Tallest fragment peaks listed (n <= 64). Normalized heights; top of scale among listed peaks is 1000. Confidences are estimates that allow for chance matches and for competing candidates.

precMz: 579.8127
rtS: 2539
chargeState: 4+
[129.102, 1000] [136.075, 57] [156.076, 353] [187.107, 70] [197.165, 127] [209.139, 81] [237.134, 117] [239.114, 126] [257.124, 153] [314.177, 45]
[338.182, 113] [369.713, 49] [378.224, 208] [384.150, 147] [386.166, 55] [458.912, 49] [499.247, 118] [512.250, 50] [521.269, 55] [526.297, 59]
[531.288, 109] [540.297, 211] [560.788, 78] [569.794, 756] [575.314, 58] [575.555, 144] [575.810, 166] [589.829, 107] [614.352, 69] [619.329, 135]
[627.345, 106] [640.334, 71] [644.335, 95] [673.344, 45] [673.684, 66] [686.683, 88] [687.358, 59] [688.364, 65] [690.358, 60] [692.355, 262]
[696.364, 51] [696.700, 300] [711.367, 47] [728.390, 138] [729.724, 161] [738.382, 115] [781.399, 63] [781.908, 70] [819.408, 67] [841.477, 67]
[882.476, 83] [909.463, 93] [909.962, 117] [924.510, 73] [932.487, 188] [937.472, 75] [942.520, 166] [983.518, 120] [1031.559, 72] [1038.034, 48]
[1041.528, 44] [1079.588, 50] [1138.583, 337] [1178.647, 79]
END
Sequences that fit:
1) KIGSLDNITHVPGGGN(deam)KKIETH, 95%
Mods: deamidation on N16; Chemical formula: C100H166N30O33; Calculated monoisotopic mass: 2315.2234 Da; Backbone bonds with an ion: 17 of 21; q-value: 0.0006; From protein: Microtubule-associated protein tau (MAPT, P10636); Organism: Homo sapiens; Measured neutral mass: 2315.222 Da
What each peak is:
- y1, 156.076
- y2, 257.124
- y3, 386.166
- y4, 499.247
- y5, 627.345
- y5++, 314.177
- y6++, 378.224
- y10, 1041.528
- y10++, 521.269
- y11, 1138.583
- y11++, 569.794
- y12++, 619.329
- y13+++, 458.912
- y14++, 738.382
- y17++, 909.463
- y18+++, 644.335
- y19+++, 673.344
- y20++, 1038.034
- y20+++, 692.355
- b6, 614.352
- b7, 728.390
- b8, 841.477
- b9, 942.520
- b10, 1079.588
- b10++, 540.297
- b11, 1178.647
- b11++, 589.829
- b16++, 781.399
- y2-H2O, 239.114
- y6-NH3++, 369.713
- y11-H2O++, 560.788
- b7-NH3, 711.367
- b9-H2O, 924.510
- b10-H2O++, 531.288
- prec-H2O++++, 575.314
- prec-NH3++++, 575.555
- internal HV-CO, 209.139
- internal HV, 237.134
- internal THV, 338.182
- internal PGGGN(deam), 384.150
- prec-NH3++++ iso1, 575.810
- y19+++ iso1, 673.684
- b16++ iso1, 781.908
- y17++ iso1, 909.962

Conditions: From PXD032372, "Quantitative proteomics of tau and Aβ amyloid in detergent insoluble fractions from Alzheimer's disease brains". The sample comes from Homo sapiens. The sample: material: frontal cortex; clinical group: Alzheimer's disease. Digestion was done with Lys-N. Tandem mass spectra were obtained on Orbitrap Eclipse by means of HCD fragmentation.